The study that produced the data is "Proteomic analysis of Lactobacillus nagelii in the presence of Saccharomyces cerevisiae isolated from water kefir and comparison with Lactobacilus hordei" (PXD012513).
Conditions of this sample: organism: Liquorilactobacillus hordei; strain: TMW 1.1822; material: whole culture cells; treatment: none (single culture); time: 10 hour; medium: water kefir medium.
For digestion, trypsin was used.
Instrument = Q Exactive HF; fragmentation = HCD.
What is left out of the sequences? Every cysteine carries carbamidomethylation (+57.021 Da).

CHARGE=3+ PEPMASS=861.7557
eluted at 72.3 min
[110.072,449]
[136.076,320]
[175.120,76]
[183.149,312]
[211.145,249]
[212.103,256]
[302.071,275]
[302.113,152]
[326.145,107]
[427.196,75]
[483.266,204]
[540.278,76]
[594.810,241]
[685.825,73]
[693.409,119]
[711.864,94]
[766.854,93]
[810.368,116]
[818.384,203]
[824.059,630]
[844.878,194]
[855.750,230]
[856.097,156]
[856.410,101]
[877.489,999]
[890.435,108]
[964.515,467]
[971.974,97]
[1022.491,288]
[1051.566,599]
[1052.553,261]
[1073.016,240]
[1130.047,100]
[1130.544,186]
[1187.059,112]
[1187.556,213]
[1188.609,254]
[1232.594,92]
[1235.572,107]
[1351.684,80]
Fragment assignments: 175.120 (y1 +R); 483.266 (y4 +PNP); 693.409 (y6 +PL); 877.489 (y8 +PS); 964.515 (y9 +S); 1051.566 (y10 +S); 1188.609 (y11 +H); 594.810 (y11^2); 1351.684 (y12 +Y); 711.864 (y13^2 +A); 890.435 (y16^2 +DEI); 971.974 (y17^2 +Y); 1022.491 (y18^2 +T); 1073.016 (y19^2 +T); 1130.047 (y20^2 +N); 1187.059 (y21^2 +N); 1235.572 (y22^2 +P); 824.059 (y22^3); 211.145 (b2 +IP); 540.278 (b5 +NNT); 1232.594 (b11); 766.854 (b13^2 +YH); 810.368 (b14^2 +S); 844.878 (b15-H2O^2); 183.149 (a2); 855.750 (parent-H2O^3); 212.103 (internal-PN); 326.145 (internal-PNN); 427.196 (internal-PNNT); 110.072 (immonium H); 136.076 (immonium Y); 1130.544 (y20^2 13C); 1187.556 (y21^2 13C)
Peptide: IPNNTTYDEIAYHSSPSPLPNPR (confidence 0.99)
Chemical formula: C114H171N31O38
Explained intensity: 86%
Bond coverage: 16 of 22
Neutral mass: 2582.245 Da